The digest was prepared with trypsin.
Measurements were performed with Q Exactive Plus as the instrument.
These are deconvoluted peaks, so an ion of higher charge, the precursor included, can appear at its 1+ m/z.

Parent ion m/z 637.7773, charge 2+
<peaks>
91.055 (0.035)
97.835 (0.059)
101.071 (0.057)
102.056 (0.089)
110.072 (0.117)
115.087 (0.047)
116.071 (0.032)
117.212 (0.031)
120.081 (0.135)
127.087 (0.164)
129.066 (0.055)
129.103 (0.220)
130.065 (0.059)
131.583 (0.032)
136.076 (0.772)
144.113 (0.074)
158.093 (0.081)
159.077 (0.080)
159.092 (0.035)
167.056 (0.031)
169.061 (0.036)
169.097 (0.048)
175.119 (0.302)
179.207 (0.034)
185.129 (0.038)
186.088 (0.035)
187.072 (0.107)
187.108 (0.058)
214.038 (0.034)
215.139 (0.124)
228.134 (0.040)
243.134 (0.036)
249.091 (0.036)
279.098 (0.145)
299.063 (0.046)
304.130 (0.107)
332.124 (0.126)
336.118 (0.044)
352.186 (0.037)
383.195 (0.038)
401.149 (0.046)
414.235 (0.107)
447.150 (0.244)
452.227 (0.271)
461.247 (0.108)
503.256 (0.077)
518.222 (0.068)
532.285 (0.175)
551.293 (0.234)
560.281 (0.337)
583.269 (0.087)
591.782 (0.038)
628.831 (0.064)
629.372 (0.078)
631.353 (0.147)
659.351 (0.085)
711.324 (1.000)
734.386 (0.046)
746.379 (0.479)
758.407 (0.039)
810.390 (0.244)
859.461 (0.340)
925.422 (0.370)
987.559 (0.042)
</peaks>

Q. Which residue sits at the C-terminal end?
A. Arginine, written R.

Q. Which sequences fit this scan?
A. EGYDVC[Carbamidomethyl]VYNR 99%

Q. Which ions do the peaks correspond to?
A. 102.056 a_1, 136.076 imm(Y), 158.093 y_1-NH3, 159.077 a_2, 169.061 b_2-H2O, 175.119 y_1, 187.072 b_2, 279.098 internal YD, 332.124 b_3-H2O, 336.118 internal GYD, 447.150 b_4-H2O, 452.227 y_3, 551.293 y_4, 711.324 y_5, 810.390 y_6, 925.422 y_7

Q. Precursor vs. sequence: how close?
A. The deviation from the calculated m/z of 637.7771 is +0.2 ppm.

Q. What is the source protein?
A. Oxidoreductase (CAZ10_28560, A0A241XK18), residues 23 to 32; the same sequence is also encoded elsewhere (other genes: 1).

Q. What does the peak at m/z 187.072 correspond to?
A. The ion at m/z 187.072 is b_2, corresponding to the first 2 residues (EG), charge 1+.